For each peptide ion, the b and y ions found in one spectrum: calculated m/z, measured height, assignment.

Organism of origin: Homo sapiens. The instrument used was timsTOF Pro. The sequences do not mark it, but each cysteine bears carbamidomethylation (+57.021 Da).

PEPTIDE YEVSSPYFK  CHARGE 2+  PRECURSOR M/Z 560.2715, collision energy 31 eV
293.113 = 497 = b2
392.182 = 999 = b3
457.245 = 586 = y3
554.297 = 820 = y4
641.329 = 385 = y5
728.361 = 385 = y6
827.430 = 742 = y7
956.472 = 469 = y8

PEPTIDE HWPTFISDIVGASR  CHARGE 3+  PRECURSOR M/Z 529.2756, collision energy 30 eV
262.151 = 462 = y2
324.146 = 402 = b2
333.188 = 444 = y3
390.210 = 472 = y4
489.278 = 638 = y5
522.246 = 393 = b4
602.362 = 435 = y6
669.314 = 375 = b5
717.389 = 324 = y7
782.398 = 324 = b6
804.421 = 999 = y8
917.505 = 148 = y9
984.457 = 88 = b8
1165.621 = 254 = y11

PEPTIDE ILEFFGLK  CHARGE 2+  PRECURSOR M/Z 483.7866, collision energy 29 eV
227.175 = 65 = b2
260.197 = 113 = y2
317.218 = 43 = y3
356.218 = 135 = b3
464.287 = 350 = y4
611.355 = 211 = y5
707.376 = 42 = b6
740.398 = 999 = y6
853.482 = 470 = y7

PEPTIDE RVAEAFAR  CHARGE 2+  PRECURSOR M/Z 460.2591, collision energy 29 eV
393.224 = 560 = y3
456.257 = 528 = b4
464.262 = 495 = y4
527.294 = 658 = b5
664.341 = 999 = y6
674.362 = 601 = b6
745.399 = 609 = b7
763.410 = 536 = y7

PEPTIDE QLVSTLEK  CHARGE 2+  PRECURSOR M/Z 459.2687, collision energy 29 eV
276.155 = 595 = y2
389.239 = 325 = y3
490.287 = 595 = y4
577.319 = 999 = y5
676.388 = 864 = y6
771.425 = 588 = b7
789.472 = 625 = y7

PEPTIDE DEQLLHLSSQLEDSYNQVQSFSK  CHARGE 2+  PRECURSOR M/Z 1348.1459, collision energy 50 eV
486.219 = 539 = b4
596.304 = 716 = y5
849.446 = 999 = b7
937.474 = 265 = y8
1023.511 = 177 = b9
1264.653 = 416 = b11

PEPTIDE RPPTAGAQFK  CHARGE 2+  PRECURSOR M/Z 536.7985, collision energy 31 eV
294.181 = 574 = y2
351.214 = 999 = b3
452.262 = 418 = b4
493.277 = 602 = y4
523.299 = 928 = b5
580.320 = 581 = b6
651.357 = 694 = b7
722.383 = 751 = y7
779.416 = 758 = b8
819.436 = 581 = y8
916.489 = 645 = y9
926.484 = 446 = b9

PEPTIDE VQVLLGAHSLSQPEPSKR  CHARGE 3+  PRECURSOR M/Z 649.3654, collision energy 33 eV
228.134 = 455 = b2
303.214 = 465 = y2
327.203 = 999 = b3
357.201 = 569 = y6²⁺
390.246 = 410 = y3
440.287 = 410 = b4
453.264 = 524 = b9²⁺
487.299 = 849 = y4
633.333 = 599 = y11²⁺
668.852 = 495 = y12²⁺
697.363 = 634 = y13²⁺
713.394 = 455 = y6
753.905 = 694 = y14²⁺
810.447 = 664 = y15²⁺
818.488 = 180 = b8
841.453 = 255 = y7
859.981 = 859 = y16²⁺
924.010 = 529 = y17²⁺
928.485 = 674 = y8
1018.604 = 305 = b10
1041.569 = 504 = y9
1128.601 = 400 = y10

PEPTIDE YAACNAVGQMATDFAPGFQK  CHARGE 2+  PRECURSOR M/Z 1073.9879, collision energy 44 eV
466.175 = 558 = b4
479.261 = 558 = y4
576.314 = 999 = y5
580.218 = 697 = b5
647.351 = 581 = y6
651.255 = 643 = b6
750.324 = 325 = b7
807.345 = 689 = b8
909.446 = 612 = y8
935.404 = 681 = b9
1010.494 = 558 = y9
1066.444 = 403 = b10
1081.531 = 349 = y10
1212.572 = 488 = y11
1238.529 = 527 = b12
1340.630 = 480 = y12
1397.652 = 310 = y13
1496.720 = 697 = y14
1571.662 = 147 = b15

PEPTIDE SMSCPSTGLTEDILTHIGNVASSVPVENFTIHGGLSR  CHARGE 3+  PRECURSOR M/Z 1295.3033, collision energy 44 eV
489.278 = 451 = y5
650.227 = 547 = b6
713.875 = 999 = y13²⁺
751.275 = 451 = b7
808.296 = 293 = b8
840.469 = 485 = y8
1021.027 = 226 = y20²⁺
1057.498 = 333 = b20²⁺
1229.583 = 525 = b24²⁺
1327.644 = 254 = b26²⁺
1426.744 = 327 = y13